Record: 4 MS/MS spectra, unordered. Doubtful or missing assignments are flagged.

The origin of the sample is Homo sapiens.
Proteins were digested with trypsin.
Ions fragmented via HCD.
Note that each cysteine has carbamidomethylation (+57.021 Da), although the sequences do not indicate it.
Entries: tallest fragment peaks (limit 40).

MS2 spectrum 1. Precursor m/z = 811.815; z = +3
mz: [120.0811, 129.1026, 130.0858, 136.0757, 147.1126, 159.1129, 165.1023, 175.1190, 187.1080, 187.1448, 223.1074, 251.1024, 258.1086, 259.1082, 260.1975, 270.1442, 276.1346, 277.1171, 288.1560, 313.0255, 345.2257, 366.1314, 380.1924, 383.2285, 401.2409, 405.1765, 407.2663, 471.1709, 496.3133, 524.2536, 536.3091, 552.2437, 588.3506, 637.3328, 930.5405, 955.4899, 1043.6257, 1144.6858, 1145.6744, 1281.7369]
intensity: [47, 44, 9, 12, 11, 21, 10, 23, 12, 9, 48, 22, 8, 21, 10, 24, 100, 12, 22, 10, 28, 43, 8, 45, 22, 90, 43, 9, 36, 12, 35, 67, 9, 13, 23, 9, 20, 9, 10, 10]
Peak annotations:
159.1129  a2
175.1190  y1
187.1080  b2
270.1442  b3-H2O
288.1560  b3
345.2257  y3
383.2285  b4-H2O
401.2409  b4
496.3133  b5-H2O
588.3506  y5
930.5405  y8
1043.6257  y9
1144.6858  y10
1281.7369  y11
Proposed sequence: SVTLLIKGPNKHTLTQIKDAVR selected as M+1 (0.75); alternatively SVTLLIKGPN[Deamidated]KHTLTQIKDAVR (0.15)

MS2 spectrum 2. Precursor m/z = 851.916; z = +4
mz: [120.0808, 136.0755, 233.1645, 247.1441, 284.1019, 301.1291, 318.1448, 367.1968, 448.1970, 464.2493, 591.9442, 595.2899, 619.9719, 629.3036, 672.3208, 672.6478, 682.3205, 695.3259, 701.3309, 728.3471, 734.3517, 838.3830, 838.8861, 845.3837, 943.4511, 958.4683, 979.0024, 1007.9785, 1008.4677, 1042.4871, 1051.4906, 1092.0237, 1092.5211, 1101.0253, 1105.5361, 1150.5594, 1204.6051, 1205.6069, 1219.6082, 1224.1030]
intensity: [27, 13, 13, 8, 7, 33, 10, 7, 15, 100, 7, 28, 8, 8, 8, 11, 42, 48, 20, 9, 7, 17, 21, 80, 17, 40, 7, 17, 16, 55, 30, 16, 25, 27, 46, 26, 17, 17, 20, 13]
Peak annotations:
120.0808  immonium F
136.0755  immonium Y
247.1441  internal-VF
301.1291  b2
318.1448  internal-PGY
367.1968  y3
448.1970  b3
464.2493  y4
595.2899  y5
629.3036  b15^3+
672.3208  b16^3+
682.3205  y6
701.3309  b17^3+
734.3517  b18^3+
838.3830  b13^2+
838.8861  b13^2+ 13C
845.3837  y7
943.4511  b15^2+
958.4683  y8
1007.9785  b16^2+
1042.4871  b17-H2O^2+
1051.4906  b17^2+
1092.0237  b18-H2O^2+
1092.5211  b18-H2O^2+ 13C
1101.0253  b18^2+
1105.5361  y9
1150.5594  b19^2+
1204.6051  y10
1205.6069  y10 13C
1219.6082  b9-H2O
1224.1030  b20^2+
Proposed sequence: YHFFLYKHTHEGDPLESVVFIYSMPGYK (0.99)
Elemental formula: C164H226N36O42S | Bonds covered: 14 of 27

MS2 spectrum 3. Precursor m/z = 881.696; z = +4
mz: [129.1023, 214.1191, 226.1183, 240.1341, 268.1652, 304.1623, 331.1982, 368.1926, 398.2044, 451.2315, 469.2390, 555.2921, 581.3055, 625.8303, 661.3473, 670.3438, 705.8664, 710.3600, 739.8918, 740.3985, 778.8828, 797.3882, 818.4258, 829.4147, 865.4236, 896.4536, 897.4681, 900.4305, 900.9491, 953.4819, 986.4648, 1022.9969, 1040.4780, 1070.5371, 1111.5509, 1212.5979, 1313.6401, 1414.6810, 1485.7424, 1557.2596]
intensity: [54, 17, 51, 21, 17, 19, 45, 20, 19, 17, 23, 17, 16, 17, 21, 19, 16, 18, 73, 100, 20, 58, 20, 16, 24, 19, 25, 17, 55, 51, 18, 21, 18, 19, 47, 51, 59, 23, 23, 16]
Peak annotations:
129.1023  y1-H2O
214.1191  y4-H2O^2+
240.1341  b2-H2O
331.1982  y3
555.2921  y5-H2O
625.8303  b13-H2O^2+
661.3473  b14-H2O^2+
670.3438  b14^2+
705.8664  b15^2+
710.3600  y6
778.8828  y16^2+
797.3882  y7
818.4258  b18-H2O^2+
829.4147  y17^2+
896.4536  y8
897.4681  b8
900.4305  y19^2+
953.4819  y9
1111.5509  y11
1212.5979  y12
1313.6401  y13
1414.6810  y14
1485.7424  y15
Proposed sequence: EKLAQQQASAAAAAAAATAAATAATTTSAGVSHQNPSK (0.90)
Elemental formula: C145H243N47O55 | Bonds covered: 16 of 37

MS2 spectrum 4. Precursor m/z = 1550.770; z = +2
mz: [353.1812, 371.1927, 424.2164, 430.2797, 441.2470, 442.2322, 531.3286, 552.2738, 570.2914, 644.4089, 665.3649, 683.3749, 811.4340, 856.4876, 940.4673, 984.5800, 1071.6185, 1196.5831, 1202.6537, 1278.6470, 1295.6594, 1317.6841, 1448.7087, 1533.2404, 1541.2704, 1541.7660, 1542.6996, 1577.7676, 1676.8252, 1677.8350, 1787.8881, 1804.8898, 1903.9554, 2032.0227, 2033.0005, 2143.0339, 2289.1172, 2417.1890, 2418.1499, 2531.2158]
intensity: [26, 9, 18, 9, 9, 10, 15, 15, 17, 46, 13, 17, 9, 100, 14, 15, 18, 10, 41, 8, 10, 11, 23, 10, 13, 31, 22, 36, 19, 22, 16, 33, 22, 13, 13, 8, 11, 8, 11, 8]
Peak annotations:
353.1812  b3-H2O
371.1927  b3
424.2164  b4-H2O
430.2797  y4
441.2470  internal-LQAQ
442.2322  b4
531.3286  y5
552.2738  b5-H2O
570.2914  b5
644.4089  y6
665.3649  b6-H2O
683.3749  b6
811.4340  b7
856.4876  y8
940.4673  b8
984.5800  y9
1071.6185  y10
1196.5831  b10
1202.6537  y11
1278.6470  b11-NH3
1295.6594  b11
1317.6841  y12
1448.7087  y13
1541.2704  precursor-H2O^2+
1541.7660  precursor-NH3^2+
1577.7676  y14
1676.8252  y15
1677.8350  y15 13C
1787.8881  y16-NH3
1804.8898  y16
1903.9554  y17
2032.0227  y18
2143.0339  y19-NH3
2289.1172  y20
2417.1890  y21
Proposed sequence: ELQAQLQEQQVQVEMDMSKPDLTAALR selected as M+1 (0.90)
Elemental formula: C130H219N37O46S2 | Bonds covered: 20 of 26